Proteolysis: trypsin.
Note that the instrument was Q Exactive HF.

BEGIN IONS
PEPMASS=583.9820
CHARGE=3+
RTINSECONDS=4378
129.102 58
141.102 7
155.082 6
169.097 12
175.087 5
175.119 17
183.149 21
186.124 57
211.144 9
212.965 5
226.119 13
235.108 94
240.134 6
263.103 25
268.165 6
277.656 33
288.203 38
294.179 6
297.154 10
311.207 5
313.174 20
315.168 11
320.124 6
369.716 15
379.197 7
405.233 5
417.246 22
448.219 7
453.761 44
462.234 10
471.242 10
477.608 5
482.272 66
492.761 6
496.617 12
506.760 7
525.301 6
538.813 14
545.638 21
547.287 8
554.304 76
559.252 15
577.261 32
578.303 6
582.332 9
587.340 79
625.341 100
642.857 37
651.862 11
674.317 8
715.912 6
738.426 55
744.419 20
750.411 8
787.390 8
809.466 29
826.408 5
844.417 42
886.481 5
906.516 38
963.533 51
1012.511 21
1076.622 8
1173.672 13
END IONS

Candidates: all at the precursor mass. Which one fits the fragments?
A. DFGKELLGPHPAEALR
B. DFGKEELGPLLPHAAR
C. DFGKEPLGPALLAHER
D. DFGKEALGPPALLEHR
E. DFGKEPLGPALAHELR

Final answer: E, DFGKEPLGPALAHELR.

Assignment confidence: 99%
Fragment annotation: 141.102 -> internal PA-CO, 155.082 -> internal GP, 169.097 -> internal PA, 175.119 -> y1, 183.149 -> internal PL-CO, 186.124 -> internal GK, 211.144 -> internal PL, 226.119 -> internal GPA, 235.108 -> a2, 263.103 -> b2, 268.165 -> internal PLG, 277.656 -> y4^2, 288.203 -> y2, 297.154 -> internal GKE-H2O, 313.174 -> y5^2, 315.168 -> internal GKE, 320.124 -> b3, 369.716 -> y6^2, 405.233 -> y7^2, 417.246 -> y3, 448.219 -> b4, 453.761 -> y8^2, 462.234 -> b9-H2O^2, 471.242 -> b9^2, 477.608 -> y13^3, 482.272 -> y9^2, 496.617 -> y14^3, 506.760 -> b10^2, 538.813 -> y10^2, 545.638 -> y15^3, 554.304 -> y4, 559.252 -> b5-H2O, 577.261 -> b5, 578.303 -> parent-NH3^3, 587.340 -> y11^2, 625.341 -> y5, 642.857 -> y12-H2O^2, 651.862 -> y12^2, 674.317 -> b6, 715.912 -> y13^2, 738.426 -> y6, 744.419 -> y14^2, 809.466 -> y7, 826.408 -> b8-H2O, 844.417 -> b8, 906.516 -> y8, 963.533 -> y9, 1012.511 -> b10, 1076.622 -> y10, 1173.672 -> y11